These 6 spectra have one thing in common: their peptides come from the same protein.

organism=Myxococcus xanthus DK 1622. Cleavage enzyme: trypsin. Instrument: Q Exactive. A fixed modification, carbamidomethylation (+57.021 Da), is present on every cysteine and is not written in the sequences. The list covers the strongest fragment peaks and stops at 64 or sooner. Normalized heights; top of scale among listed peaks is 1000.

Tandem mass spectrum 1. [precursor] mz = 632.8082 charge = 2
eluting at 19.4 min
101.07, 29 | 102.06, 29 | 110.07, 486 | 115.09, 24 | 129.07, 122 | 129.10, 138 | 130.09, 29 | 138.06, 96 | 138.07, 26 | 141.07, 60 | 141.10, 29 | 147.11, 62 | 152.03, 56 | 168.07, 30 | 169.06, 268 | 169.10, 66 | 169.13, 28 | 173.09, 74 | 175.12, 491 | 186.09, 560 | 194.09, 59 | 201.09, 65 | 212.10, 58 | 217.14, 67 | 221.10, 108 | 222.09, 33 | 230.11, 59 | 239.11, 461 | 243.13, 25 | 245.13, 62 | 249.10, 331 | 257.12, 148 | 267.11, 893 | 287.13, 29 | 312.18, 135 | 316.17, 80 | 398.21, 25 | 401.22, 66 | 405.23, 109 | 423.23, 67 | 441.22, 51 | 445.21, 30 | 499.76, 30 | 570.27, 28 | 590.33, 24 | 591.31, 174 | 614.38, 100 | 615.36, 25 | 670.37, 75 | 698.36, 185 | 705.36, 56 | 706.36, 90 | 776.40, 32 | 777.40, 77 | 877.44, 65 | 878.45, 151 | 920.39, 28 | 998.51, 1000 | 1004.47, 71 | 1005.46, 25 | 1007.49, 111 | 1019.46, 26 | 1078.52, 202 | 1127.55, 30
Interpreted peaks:
| m/z | ion |
|---|---|
| 998.51 | y8 |
| 267.11 | b2 |
| 175.12 | y1 |
| 110.07 | immonium H |
| 239.11 | a2 |
| 249.10 | b2-H2O |
| 312.18 | y2 |
| 316.17 | internal PAF |
| 169.10 | internal PA |
| 441.22 | y3 |
| 499.76 | y8^2+ |
| 1127.55 | y9 |
| 141.10 | internal PA-CO |
| 102.06 | immonium E |
| 570.27 | y4 |
| 243.13 | internal IE |
Call: HEPAFIEEHR
Confidence in the match: very high
Close rivals: none in contention

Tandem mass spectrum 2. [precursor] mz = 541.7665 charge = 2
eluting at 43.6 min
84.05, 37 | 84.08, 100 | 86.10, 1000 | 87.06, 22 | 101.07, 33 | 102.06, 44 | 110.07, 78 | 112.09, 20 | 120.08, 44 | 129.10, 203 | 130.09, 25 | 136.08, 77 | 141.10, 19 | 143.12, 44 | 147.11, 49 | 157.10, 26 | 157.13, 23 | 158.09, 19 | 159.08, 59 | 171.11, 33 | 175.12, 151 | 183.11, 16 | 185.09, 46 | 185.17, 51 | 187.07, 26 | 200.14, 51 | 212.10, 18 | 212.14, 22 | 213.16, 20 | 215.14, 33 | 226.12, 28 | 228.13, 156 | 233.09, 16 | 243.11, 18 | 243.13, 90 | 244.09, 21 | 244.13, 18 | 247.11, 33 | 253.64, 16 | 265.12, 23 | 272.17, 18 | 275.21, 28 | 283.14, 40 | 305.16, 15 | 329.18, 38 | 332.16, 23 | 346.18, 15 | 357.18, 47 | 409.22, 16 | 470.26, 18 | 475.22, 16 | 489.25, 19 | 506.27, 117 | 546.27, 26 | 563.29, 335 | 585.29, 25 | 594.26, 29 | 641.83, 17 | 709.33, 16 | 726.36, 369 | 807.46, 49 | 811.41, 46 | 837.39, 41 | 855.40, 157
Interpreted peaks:
| m/z | ion |
|---|---|
| 86.10 | immonium L/I |
| 726.36 | y6 |
| 563.29 | y5 |
| 855.40 | y7 |
| 228.13 | b3 |
| 175.12 | y1 |
| 506.27 | y4 |
| 243.13 | internal LE |
| 136.08 | immonium Y |
| 200.14 | a3 |
| 357.18 | b4 |
| 185.09 | internal PS |
| 120.08 | immonium F |
| 143.12 | internal GL-CO |
| 102.06 | immonium E |
| 837.39 | y7-H2O |
| 329.18 | a4 |
| 84.05 | immonium E-H2O |
| 215.14 | internal LE-CO |
| 171.11 | internal GL |
| 546.27 | y5-NH3 |
| 157.10 | internal PS-CO |
| 332.16 | internal PSF |
| 87.06 | a2 |
| 112.09 | immonium R-NH3 |
| 158.09 | y1-NH3 |
| 489.25 | y4-NH3 |
| 409.22 | y3 |
| 709.33 | y6-NH3 |
| 305.16 | y2-NH3 |
Call: GGLEYGPSFR
Confidence in the match: very high
Close rivals: none in contention

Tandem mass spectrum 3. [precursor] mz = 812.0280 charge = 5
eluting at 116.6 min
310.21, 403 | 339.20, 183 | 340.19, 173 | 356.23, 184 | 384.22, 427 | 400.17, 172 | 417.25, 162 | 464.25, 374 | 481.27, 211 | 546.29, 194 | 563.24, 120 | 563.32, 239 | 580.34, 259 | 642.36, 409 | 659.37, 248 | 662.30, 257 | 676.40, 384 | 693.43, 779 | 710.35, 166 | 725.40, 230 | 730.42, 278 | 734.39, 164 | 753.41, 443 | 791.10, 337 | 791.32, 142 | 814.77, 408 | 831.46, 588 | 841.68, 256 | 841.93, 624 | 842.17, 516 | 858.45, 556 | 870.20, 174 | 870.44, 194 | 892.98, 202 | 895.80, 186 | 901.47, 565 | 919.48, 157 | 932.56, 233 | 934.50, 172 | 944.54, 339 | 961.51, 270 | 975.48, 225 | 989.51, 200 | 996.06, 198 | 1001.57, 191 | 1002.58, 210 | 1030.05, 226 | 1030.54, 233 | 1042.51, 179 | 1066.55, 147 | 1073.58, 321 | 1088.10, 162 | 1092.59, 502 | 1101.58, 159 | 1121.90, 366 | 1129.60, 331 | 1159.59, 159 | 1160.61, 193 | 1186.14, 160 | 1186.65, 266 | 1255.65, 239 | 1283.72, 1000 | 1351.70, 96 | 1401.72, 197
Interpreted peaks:
| m/z | ion |
|---|---|
| 1283.72 | y11 |
| 693.43 | b7 |
| 831.46 | y7 |
| 901.47 | y26^3+ |
| 858.45 | y25^3+ |
| 1092.59 | b11 |
| 753.41 | y22^3+ |
| 384.22 | b4 |
| 642.36 | y11^2+ |
| 814.77 | y24^3+ |
| 310.21 | internal PVL |
| 676.40 | b7-NH3 |
| 464.25 | b5-NH3 |
| 1121.90 | y32^3+ |
| 944.54 | y8 |
| 791.10 | y23^3+ |
| 1129.60 | y22^2+ |
| 1073.58 | y9 |
| 730.42 | y6 |
| 961.51 | y18^2+ |
| 1186.65 | y10 |
| 580.34 | b6 |
| 662.30 | internal PAACYV |
| 659.37 | y5 |
| 1255.65 | b12 |
| 563.32 | b6-NH3 |
| 932.56 | b10 |
| 1030.05 | y19^2+ |
| 481.27 | b5 |
| 892.98 | y17^2+ |
| 546.29 | y4 |
| 934.50 | y27^3+ |
| 400.17 | internal PAAC |
| 734.39 | y21^3+ |
| 417.25 | y3 |
| 1186.14 | y23^2+ |
| 1159.59 | y33^3+ |
| 1351.70 | y26^2+ |
Call: VLGNPVLPAACYVEMALGAAHHATSGGKPLELTAIELER
Confidence in the match: very high
Close rivals: none in contention

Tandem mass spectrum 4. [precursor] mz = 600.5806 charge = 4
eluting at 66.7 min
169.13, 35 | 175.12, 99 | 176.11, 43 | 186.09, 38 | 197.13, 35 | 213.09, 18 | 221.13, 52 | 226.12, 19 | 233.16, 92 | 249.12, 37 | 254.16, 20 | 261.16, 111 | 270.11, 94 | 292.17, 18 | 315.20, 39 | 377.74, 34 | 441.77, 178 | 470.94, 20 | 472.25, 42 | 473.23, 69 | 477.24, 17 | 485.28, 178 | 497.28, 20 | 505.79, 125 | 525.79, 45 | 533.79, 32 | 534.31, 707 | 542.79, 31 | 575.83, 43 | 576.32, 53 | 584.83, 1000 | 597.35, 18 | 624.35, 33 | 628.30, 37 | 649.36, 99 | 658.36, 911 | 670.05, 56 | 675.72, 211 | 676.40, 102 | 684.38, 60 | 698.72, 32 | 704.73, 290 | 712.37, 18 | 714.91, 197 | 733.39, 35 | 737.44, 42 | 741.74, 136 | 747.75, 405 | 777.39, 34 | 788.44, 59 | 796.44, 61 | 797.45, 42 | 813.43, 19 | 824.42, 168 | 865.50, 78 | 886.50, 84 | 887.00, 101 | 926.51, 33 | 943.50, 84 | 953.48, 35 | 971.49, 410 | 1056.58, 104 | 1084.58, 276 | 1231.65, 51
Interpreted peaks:
| m/z | ion |
|---|---|
| 584.83 | y12^2+ |
| 658.36 | y13^2+ |
| 534.31 | y11^2+ |
| 971.49 | b9 |
| 747.75 | y21^3+ |
| 704.73 | y20^3+ |
| 1084.58 | b10 |
| 675.72 | y19^3+ |
| 714.91 | y14^2+ |
| 441.77 | y9^2+ |
| 485.28 | y5 |
| 824.42 | b8 |
| 505.79 | y10^2+ |
| 261.16 | internal FL |
| 1056.58 | a10 |
| 887.00 | y17^2+ M+1 |
| 175.12 | y1 |
| 649.36 | y13-H2O^2+ |
| 270.11 | b3-H2O |
| 233.16 | internal FL-CO |
| 943.50 | a9 |
| 886.50 | y17^2+ |
| 865.50 | y9-NH3 |
| 796.44 | a8 |
| 788.44 | y15^2+ |
| 576.32 | y12-NH3^2+ |
| 221.13 | internal FT-CO |
| 1231.65 | b11 |
| 525.79 | y11-NH3^2+ |
| 575.83 | y12-H2O^2+ |
| 737.44 | y7-NH3 |
| 186.09 | internal GQ |
| 249.12 | internal FT |
| 628.30 | b6 |
| 169.13 | internal PV-CO |
| 953.48 | b9-H2O |
| 197.13 | internal PV |
| 377.74 | y7^2+ |
| 624.35 | y6-NH3 |
| 533.79 | b10-H2O^2+ |
| 542.79 | b10^2+ |
| 497.28 | y10-NH3^2+ |
| 254.16 | internal PR |
| 597.35 | internal PRPVF |
| 477.24 | b9-H2O^2+ |
Call: GTESPRPVFLFTGQGALRPGVGR
Confidence in the match: very high
Close rivals: none in contention

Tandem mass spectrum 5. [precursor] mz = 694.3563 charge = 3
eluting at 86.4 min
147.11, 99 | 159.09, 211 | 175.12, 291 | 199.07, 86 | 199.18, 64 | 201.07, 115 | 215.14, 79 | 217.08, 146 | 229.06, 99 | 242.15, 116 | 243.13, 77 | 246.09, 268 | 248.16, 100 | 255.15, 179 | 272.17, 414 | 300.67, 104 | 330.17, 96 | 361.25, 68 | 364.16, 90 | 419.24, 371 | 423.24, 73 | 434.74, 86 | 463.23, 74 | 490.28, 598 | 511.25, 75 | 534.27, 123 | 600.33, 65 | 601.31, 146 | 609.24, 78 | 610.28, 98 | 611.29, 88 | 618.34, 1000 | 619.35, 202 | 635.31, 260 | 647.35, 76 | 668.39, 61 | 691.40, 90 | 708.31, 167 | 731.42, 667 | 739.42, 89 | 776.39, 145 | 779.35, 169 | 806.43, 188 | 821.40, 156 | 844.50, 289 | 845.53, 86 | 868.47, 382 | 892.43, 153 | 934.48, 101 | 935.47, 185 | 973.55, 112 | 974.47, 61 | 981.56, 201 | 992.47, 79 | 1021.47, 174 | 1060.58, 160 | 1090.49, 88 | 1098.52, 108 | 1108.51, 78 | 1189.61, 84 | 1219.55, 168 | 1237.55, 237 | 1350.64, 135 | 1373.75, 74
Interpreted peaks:
| m/z | ion |
|---|---|
| 618.34 | y5 |
| 731.42 | y6 |
| 490.28 | y4 |
| 272.17 | y2 |
| 419.24 | y3 |
| 175.12 | y1 |
| 844.50 | y7 |
| 246.09 | b2 |
| 1237.55 | b11 |
| 255.15 | y2-NH3 |
| 1021.47 | b9 |
| 779.35 | b7 |
| 1219.55 | b11-H2O |
| 708.31 | b6 |
| 1060.58 | y9 |
| 892.43 | b8 |
| 601.31 | y5-NH3 |
| 217.08 | internal ES |
| 1350.64 | b12 |
| 534.27 | internal PEHVA |
| 242.15 | internal LQ |
| 973.55 | y8 |
| 229.06 | b2-NH3 |
| 610.28 | b11-H2O^2+ |
| 330.17 | internal LES |
| 364.16 | internal PEH |
| 1090.49 | b10-H2O |
| 199.07 | internal ES-H2O |
| 1189.61 | y10 |
| 215.14 | internal LE-CO |
| 609.24 | b5 |
| 1108.51 | b10 |
| 243.13 | internal LE |
| 647.35 | internal PEHVAL |
| 511.25 | b9^2+ |
| 1373.75 | y12 |
| 463.23 | internal PEHV |
Call: MNPEHVALESELLQAFPR
Confidence in the match: very high
Close rivals: none in contention

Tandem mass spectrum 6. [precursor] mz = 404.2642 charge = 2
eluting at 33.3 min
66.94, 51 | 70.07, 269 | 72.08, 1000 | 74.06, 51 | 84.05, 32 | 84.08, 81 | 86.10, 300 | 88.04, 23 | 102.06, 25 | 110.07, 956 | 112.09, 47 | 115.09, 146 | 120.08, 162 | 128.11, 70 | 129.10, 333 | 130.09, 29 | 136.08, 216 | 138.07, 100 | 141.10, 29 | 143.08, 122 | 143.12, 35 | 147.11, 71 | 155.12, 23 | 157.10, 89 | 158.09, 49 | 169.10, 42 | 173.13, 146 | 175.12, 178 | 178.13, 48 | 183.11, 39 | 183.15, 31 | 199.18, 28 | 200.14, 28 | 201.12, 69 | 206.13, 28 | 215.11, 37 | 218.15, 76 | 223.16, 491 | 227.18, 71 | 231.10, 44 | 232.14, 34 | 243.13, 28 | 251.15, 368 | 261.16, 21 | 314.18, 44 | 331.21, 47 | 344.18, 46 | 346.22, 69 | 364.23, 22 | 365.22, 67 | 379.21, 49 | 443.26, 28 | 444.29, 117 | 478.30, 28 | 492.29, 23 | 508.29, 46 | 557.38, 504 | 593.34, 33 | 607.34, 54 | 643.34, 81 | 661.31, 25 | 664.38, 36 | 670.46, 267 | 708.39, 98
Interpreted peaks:
| m/z | ion |
|---|---|
| 72.08 | immonium V |
| 110.07 | immonium H |
| 557.38 | y5 |
| 223.16 | a2 |
| 251.15 | b2 |
| 129.10 | internal VG-CO |
| 86.10 | immonium L/I |
| 670.46 | y6 |
| 175.12 | y1 |
| 444.29 | y4 |
| 157.10 | internal VG |
| 227.18 | internal LL |
| 346.22 | b3-H2O |
| 158.09 | y1-NH3 |
| 112.09 | immonium R-NH3 |
| 331.21 | y3 |
| 314.18 | y3-NH3 |
| 215.11 | y2-NH3 |
| 232.14 | y2 |
| 199.18 | internal LL-CO |
| 364.23 | b3 |
Call: HLLLVGR
Confidence in the match: very high
Close rivals: none in contention

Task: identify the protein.
Polyketide synthase (MXAN_4297, Q1D4F1).